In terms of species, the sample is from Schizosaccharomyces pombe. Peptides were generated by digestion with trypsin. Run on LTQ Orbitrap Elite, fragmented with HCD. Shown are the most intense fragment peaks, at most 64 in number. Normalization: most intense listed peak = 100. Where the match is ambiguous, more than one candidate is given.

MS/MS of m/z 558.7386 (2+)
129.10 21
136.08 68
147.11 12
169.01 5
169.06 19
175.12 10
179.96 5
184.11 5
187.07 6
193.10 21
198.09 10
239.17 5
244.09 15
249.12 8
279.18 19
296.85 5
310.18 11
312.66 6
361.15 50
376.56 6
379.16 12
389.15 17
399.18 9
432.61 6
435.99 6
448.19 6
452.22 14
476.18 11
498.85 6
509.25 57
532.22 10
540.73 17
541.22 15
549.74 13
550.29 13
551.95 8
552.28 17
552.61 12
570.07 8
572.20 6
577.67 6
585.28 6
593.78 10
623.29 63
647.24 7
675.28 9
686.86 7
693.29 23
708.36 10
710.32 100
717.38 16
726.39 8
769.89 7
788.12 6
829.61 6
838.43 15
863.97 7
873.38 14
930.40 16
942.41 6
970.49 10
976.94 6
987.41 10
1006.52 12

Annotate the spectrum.
710.32 (y7), 136.08 (imm. Y), 623.29 (y6), 509.25 (y5), 693.29 (y7-17), 169.06 (b2-18), 389.15 (b4-18), 930.40 (y9), 244.09 (b3), 873.38 (y8), 452.22 (y4), 549.74 (precursor-18^2), 476.18 (b5-18), 987.41 (y10), 175.12 (y1), 647.24 (b7-18), 187.07 (b2)

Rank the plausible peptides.
EGGYSNGGGYR - 0.99

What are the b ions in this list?
b2 and b3.

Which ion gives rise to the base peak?
The ion y7 gives the peak at m/z 710.32; it corresponds to the last 7 residues (SNGGGYR), charge 1+.

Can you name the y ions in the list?
y1, y4, y5, y6, y7, y8, y9 and y10.